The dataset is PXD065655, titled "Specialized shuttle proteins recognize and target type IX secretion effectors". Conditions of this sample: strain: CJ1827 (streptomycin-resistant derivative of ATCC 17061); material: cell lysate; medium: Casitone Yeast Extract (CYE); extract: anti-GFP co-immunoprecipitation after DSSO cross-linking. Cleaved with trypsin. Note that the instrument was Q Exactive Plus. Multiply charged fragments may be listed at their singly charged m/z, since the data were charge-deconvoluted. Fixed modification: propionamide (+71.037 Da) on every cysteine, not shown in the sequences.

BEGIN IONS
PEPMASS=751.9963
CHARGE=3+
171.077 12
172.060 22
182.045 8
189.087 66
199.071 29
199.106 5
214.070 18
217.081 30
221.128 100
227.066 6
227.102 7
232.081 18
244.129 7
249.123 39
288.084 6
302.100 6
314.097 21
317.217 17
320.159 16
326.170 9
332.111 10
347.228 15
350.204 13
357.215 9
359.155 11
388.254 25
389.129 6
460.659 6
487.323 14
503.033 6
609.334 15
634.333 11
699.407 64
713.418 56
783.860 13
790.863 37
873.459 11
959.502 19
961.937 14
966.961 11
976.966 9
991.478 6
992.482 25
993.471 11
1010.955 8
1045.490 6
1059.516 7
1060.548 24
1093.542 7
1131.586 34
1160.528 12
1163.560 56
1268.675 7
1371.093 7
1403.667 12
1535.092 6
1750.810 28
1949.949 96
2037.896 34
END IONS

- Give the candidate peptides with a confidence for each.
  DTDGDGIYDKDDACPDVAGLK (0.99)

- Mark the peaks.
  a2 at 189.087; b2-H2O at 199.071; b2 at 217.081; DGD internal at 288.084; DDA internal at 302.100; b3-H2O at 314.097; y3 at 317.217; b3 at 332.111; y7++ at 350.204; DKD internal at 359.155; y4 at 388.254; b4 at 389.129; y5 at 487.323; y7 at 699.407; y14++ at 790.863; y8 at 873.459; y18++ at 961.937; y10 at 1059.516; y16 at 1750.810; y19 at 2037.896

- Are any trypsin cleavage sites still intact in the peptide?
  missed=1; after K10.